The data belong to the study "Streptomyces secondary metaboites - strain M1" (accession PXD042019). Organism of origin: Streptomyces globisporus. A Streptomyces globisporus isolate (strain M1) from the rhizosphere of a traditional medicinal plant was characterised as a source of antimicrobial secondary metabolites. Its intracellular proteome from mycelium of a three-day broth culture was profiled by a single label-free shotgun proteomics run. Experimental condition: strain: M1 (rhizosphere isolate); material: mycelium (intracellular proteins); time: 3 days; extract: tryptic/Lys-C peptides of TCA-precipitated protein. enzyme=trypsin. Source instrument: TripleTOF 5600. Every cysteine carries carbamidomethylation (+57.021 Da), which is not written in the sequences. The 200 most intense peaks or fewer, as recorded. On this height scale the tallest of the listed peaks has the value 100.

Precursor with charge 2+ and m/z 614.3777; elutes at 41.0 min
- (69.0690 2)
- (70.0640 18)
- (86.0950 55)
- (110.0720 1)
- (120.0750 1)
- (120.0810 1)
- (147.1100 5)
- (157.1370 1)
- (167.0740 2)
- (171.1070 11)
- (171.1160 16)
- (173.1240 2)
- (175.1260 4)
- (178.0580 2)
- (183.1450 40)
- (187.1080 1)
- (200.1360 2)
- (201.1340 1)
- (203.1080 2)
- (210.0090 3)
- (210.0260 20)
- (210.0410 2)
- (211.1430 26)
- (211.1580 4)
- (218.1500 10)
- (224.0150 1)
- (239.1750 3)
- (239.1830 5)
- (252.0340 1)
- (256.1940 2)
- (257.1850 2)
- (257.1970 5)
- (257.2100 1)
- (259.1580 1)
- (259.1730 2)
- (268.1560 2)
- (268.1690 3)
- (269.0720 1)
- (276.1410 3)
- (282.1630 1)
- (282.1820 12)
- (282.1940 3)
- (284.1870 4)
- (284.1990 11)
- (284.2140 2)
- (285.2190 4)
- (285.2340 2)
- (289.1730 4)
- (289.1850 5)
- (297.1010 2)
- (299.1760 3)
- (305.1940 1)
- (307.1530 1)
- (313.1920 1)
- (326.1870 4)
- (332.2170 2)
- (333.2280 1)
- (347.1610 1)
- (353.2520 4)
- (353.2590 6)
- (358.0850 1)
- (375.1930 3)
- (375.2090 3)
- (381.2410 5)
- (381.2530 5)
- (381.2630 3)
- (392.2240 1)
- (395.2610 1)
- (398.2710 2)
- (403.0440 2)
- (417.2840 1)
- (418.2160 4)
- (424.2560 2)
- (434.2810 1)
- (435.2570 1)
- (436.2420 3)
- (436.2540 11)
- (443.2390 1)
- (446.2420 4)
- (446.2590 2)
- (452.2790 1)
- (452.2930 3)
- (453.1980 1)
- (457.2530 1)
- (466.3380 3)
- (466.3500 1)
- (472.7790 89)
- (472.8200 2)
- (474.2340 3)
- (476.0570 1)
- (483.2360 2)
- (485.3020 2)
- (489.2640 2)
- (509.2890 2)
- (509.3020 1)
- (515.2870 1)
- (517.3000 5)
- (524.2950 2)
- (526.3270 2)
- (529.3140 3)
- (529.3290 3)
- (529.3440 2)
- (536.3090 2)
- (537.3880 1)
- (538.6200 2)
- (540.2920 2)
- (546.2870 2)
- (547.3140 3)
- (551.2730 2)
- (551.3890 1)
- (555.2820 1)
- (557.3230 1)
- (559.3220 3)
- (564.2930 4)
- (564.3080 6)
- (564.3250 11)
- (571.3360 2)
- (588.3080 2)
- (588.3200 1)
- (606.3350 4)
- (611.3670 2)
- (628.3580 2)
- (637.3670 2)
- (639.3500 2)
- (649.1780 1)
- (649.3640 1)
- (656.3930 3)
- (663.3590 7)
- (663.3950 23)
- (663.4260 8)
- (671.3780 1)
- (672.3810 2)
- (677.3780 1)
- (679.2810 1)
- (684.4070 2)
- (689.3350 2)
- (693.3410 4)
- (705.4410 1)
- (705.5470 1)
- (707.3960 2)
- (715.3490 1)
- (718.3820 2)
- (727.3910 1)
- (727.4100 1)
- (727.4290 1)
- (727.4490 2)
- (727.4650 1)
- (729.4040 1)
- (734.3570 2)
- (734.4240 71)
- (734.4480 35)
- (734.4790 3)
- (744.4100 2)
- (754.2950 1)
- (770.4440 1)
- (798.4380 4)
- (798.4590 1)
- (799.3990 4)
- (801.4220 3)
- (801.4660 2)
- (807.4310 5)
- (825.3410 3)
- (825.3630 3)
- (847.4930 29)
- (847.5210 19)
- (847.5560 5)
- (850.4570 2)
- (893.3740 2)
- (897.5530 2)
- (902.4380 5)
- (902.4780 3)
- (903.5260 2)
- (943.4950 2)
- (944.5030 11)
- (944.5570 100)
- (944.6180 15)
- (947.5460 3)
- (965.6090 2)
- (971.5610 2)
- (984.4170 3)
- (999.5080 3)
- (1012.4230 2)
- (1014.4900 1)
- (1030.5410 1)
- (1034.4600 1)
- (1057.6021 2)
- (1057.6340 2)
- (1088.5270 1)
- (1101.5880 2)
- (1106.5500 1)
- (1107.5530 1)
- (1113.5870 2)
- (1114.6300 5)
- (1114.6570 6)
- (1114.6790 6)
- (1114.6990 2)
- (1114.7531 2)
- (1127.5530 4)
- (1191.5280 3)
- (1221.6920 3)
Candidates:
1) IGLPLAVQFAAK (0.99)
Mods: none | Calculated monoisotopic mass: 1226.7387 Da | Bonds covered: 11 of 11 | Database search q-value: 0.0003 | Observed mass: 1226.741 Da
Interpreted peaks: 147.1100 y1, 218.1500 y2, 289.1850 y3, 436.2540 y4, 564.3080 y5, 663.3950 y6, 734.4240 y7, 847.4930 y8, 424.2560 y8²⁺, 944.5570 y9, 472.7790 y9²⁺, 1057.6340 y10, 529.3290 y10²⁺, 1114.6570 y11, 171.1160 b2, 284.1990 b3, 381.2530 b4, 353.2520 a4, 211.1430 int LP, 282.1820 int PLA, 446.2420 int AVQF, 70.0640 immonium P, 86.0950 immonium L/I, 120.0810 immonium F